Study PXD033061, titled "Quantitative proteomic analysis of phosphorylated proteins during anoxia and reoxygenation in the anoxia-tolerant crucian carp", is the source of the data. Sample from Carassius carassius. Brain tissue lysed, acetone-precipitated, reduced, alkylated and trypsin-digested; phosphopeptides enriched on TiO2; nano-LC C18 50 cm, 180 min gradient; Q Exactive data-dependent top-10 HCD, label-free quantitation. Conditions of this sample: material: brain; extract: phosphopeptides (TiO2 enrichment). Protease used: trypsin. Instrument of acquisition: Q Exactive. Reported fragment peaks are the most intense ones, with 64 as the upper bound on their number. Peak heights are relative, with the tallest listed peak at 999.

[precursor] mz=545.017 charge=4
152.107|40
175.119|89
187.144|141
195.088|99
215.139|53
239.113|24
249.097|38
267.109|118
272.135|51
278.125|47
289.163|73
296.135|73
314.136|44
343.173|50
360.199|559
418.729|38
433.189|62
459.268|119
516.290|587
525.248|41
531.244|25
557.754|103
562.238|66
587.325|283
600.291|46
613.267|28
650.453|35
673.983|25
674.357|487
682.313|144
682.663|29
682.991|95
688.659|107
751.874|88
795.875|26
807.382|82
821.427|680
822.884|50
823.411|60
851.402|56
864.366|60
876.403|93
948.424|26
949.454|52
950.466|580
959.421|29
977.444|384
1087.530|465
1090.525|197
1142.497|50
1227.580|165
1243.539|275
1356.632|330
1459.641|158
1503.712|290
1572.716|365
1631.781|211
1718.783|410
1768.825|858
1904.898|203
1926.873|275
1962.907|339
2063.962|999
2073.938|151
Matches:
1. LTGHHETSNIHEFSAGVANR, probability 99%
Modified residues: none; Molecular formula: C92H141N31O31; Matched intensity: 82%; Bond coverage: 16 of 19
Interpreted peaks:
175.119  y1
187.144  a2
195.088  int. GH
215.139  b2
239.113  int. HE-28
249.097  int. HE-18
267.109  int. HE
272.135  y2-17
278.125  int. TGH-18
289.163  y2
296.135  int. TGH
343.173  y3-17
360.199  y3
459.268  y4
516.290  y5
587.325  y6
674.357  y7
688.659  y19^3
751.874  y14^2
795.875  b14^2
807.382  y15-18^2
821.427  y8
822.884  b15-17^2
876.403  y16-17^2
949.454  a9
950.466  y9
959.421  b9-18
977.444  b9
1087.530  y10
1090.525  b10
1227.580  b11
1356.632  b12
1503.712  b13
1572.716  b14-18
1631.781  y15
1718.783  b16
1768.825  y16
1962.907  y18
2063.962  y19